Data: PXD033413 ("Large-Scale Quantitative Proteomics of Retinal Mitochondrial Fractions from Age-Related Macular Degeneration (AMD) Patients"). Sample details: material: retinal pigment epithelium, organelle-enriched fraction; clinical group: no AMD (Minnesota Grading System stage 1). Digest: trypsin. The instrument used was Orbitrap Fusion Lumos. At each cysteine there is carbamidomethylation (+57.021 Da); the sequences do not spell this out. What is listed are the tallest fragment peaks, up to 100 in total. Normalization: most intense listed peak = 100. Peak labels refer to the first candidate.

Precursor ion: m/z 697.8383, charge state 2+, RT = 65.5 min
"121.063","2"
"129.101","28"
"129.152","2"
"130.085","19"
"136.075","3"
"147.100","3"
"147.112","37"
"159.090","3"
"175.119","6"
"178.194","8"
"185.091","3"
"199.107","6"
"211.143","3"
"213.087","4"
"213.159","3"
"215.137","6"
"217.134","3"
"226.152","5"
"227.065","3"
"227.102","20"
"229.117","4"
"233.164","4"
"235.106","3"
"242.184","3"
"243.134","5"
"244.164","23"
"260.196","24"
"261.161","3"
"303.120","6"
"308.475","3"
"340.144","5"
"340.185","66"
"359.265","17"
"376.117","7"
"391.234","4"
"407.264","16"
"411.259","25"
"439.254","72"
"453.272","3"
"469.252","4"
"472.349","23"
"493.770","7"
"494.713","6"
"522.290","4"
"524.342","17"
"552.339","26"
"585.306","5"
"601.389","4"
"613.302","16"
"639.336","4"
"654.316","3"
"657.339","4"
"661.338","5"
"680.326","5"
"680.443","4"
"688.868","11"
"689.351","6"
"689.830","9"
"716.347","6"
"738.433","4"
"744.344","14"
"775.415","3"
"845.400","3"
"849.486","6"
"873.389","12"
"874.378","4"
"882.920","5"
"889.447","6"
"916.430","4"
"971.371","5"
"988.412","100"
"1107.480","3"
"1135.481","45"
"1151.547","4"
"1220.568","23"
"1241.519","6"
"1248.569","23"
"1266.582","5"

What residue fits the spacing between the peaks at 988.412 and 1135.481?
With a residue mass of 147.068, phenylalanine (F) matches the gap of 147.069.

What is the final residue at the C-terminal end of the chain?
That is lysine (K).

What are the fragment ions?
y1 +K at 147.112 | y2 +L at 260.196 | y3 +F at 407.264 | y4 +D at 522.290 | b5 at 613.302 | b6 +M at 744.344 | b7 +E at 873.389 | b8 +D at 988.412 | b8²⁺ at 494.713 | b9 +F at 1135.481 | b10 +L at 1248.569 | y1-H2O at 129.101 | y1-NH3 at 130.085 | y2-H2O at 242.184 | a5 at 585.306 | a6 at 716.347 | a9 at 1107.480 | a10 at 1220.568 | internal MED at 376.117

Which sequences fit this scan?
NRENVMEDFLK
ID confidence: 98%

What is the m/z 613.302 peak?
The peak at m/z 613.302 is b5: the first 5 residues (NRENV), charge 1+.

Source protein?
6-phosphofructo-2-kinase/fructose-2,6-bisphosphatase 2 (PFKFB2, O60825), residues 182 to 192.

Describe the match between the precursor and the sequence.
The computed m/z is 697.8403; the error is therefore -2.8 ppm.